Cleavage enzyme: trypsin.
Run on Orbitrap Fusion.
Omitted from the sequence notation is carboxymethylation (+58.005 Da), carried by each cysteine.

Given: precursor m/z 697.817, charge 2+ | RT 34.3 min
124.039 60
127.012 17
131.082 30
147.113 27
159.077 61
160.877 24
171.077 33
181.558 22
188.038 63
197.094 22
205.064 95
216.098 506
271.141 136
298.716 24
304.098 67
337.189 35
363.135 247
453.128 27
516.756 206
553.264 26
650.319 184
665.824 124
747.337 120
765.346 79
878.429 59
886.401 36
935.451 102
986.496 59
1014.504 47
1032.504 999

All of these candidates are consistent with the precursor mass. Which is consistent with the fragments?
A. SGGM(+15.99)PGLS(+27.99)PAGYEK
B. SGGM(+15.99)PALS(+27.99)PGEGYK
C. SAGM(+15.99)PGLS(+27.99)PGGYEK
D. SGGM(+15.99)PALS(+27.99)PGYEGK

(C)

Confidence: strong, 90%
Assignments: a2 (131.082), y1 (147.113), b2 (159.077), int GM(+15.99) (205.064), b3 (216.098), b4 (363.135), y10++ (516.756), y5 (553.264), y6 (650.319), parent-CH4SO++ (665.824), y7-H2O (747.337), y7 (765.346), y8 (878.429), y9 (935.451), y10 (1032.504)